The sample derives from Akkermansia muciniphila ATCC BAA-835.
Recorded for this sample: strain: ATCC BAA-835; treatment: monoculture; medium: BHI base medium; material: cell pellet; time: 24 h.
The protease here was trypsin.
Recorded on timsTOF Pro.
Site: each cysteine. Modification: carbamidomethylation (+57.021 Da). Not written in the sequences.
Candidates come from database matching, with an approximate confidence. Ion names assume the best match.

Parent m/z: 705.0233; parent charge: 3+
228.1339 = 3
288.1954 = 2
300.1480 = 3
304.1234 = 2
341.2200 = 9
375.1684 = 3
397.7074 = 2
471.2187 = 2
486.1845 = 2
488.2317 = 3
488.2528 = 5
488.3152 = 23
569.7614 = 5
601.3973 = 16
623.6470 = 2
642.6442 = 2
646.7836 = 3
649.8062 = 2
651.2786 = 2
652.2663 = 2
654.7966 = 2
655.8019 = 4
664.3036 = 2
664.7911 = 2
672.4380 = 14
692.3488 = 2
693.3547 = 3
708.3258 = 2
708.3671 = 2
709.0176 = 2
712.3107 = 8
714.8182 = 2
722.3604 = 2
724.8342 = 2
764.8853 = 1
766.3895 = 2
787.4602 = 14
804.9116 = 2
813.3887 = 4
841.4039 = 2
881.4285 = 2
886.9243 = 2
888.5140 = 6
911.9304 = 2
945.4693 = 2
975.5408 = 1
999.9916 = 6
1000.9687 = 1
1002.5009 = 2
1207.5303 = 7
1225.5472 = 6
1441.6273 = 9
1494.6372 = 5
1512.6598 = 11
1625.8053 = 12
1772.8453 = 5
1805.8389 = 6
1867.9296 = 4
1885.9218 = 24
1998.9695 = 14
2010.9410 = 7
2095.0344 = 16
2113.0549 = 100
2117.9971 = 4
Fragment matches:
2113.0549	prec
1885.9218	y17
488.3152	y4
601.3973	y5
787.4602	y7
672.4380	y6
1625.8053	y15
1512.6598	b14
1441.6273	b13
341.2200	b3
712.3107	b13-H2O++
1207.5303	b11-H2O
1225.5472	b11
888.5140	y8
1494.6372	b14-H2O
569.7614	b10++
488.2528	b4
1772.8453	y16
1867.9296	y17-H2O
375.1684	int. NLM[Oxidation]
228.1339	b2
886.9243	y16++
722.3604	b6
945.4693	b9-CH4SO
471.2187	b4-NH3
654.7966	b12-H2O++
975.5408	y9
764.8853	y14++
Peptide call: INLM[Oxidation]PHASEESTDALTVLR - 0.99
Calculated monoisotopic mass: 2112.0521 Da; Backbone bonds with an ion: 11 of 18; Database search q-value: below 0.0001; Observed mass: 2112.048 Da; Residues the ladder does not order: I1-N2, A7-E10, T16-R19